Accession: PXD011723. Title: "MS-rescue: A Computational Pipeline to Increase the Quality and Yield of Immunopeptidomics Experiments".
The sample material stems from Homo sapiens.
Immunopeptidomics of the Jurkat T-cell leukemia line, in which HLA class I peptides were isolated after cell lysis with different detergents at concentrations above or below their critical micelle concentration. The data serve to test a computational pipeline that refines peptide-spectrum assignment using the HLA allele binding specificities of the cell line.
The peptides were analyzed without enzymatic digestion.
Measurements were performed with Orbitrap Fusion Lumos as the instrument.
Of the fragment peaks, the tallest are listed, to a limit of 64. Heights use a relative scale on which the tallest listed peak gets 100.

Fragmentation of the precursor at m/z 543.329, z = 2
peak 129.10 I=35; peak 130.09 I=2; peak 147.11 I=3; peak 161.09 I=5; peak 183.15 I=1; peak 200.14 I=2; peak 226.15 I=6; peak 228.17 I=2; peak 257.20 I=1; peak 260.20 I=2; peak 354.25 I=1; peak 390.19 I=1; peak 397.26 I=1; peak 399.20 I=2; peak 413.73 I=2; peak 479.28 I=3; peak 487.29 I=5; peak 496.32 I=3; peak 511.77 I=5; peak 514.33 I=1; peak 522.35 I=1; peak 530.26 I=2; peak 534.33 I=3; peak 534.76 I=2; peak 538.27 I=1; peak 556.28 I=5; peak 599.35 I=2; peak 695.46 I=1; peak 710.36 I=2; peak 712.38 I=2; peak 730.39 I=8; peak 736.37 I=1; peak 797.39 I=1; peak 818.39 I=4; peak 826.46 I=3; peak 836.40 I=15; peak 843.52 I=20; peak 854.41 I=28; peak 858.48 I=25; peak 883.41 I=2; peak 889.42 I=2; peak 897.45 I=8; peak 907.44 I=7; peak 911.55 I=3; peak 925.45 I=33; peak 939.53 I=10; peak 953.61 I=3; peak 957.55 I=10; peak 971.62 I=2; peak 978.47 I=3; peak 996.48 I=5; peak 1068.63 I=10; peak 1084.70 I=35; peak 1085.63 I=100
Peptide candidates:
#1 KVKMTTHLK - 99%
PTMs: none
Explained intensity: 23%
Protein match: Small ubiquitin-related modifier 1 (SUMO1, P63165)
Position in protein: 37-45
Protein's organism: Homo sapiens
Order taken from the database: none
Fragment ions:
peak 129.10 I=35 "y1-H2O"; peak 130.09 I=2 "y1-NH3"; peak 147.11 I=3 "y1"; peak 161.09 I=5 "?"; peak 183.15 I=1 "?"; peak 200.14 I=2 "?"; peak 226.15 I=6 "?"; peak 228.17 I=2 "b2"; peak 257.20 I=1 "?"; peak 260.20 I=2 "y2"; peak 354.25 I=1 "?"; peak 390.19 I=1 "?"; peak 397.26 I=1 "y3"; peak 399.20 I=2 "?"; peak 413.73 I=2 "b7^2"; peak 479.28 I=3 "y8^2"; peak 487.29 I=5 "?"; peak 496.32 I=3 "?"; peak 511.77 I=5 "?"; peak 514.33 I=1 "?"; peak 522.35 I=1 "?"; peak 530.26 I=2 "?"; peak 534.33 I=3 "parent-H2O^2"; peak 534.76 I=2 "?"; peak 538.27 I=1 "?"; peak 556.28 I=5 "?"; peak 599.35 I=2 "y5"; peak 695.46 I=1 "?"; peak 710.36 I=2 "?"; peak 712.38 I=2 "y6-H2O"; peak 730.39 I=8 "y6"; peak 736.37 I=1 "?"; peak 797.39 I=1 "?"; peak 818.39 I=4 "?"; peak 826.46 I=3 "b7"; peak 836.40 I=15 "?"; peak 843.52 I=20 "?"; peak 854.41 I=28 "?"; peak 858.48 I=25 "y7"; peak 883.41 I=2 "?"; peak 889.42 I=2 "?"; peak 897.45 I=8 "?"; peak 907.44 I=7 "?"; peak 911.55 I=3 "?"; peak 925.45 I=33 "?"; peak 939.53 I=10 "?"; peak 953.61 I=3 "?"; peak 957.55 I=10 "y8"; peak 971.62 I=2 "?"; peak 978.47 I=3 "?"; peak 996.48 I=5 "?"; peak 1068.63 I=10 "?"; peak 1084.70 I=35 "?"; peak 1085.63 I=100 "?"